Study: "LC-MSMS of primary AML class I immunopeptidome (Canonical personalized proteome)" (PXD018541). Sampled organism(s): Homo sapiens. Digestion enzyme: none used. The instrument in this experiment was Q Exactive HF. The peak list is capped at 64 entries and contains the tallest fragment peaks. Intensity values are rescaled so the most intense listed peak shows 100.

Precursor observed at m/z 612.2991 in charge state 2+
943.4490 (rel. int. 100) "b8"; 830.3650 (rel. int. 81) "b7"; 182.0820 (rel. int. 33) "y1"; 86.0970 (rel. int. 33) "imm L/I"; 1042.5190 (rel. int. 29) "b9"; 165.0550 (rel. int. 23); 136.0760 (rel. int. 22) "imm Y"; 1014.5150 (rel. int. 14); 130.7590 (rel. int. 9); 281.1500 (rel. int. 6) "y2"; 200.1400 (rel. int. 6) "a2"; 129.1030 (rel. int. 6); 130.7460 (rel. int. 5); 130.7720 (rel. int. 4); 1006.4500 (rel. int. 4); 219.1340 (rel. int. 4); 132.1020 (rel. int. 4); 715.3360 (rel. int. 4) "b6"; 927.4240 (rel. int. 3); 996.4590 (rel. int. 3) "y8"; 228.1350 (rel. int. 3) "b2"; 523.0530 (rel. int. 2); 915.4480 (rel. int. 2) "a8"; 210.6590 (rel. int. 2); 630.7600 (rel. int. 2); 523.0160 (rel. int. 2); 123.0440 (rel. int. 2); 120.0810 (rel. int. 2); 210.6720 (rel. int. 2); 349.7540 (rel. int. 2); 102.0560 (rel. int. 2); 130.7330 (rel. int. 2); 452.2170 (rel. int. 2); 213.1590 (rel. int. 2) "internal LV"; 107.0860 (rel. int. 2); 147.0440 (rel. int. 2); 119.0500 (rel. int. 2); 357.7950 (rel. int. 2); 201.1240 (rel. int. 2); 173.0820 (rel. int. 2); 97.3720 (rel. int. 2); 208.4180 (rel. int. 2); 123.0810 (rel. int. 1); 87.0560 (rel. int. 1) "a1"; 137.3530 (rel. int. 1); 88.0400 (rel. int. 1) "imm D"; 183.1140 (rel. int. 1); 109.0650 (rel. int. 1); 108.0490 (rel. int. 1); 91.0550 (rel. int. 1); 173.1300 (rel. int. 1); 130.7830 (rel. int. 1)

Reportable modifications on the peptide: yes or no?
No reportable modification.

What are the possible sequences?
NLDRTDDLVY
Certainty: almost certain, 99%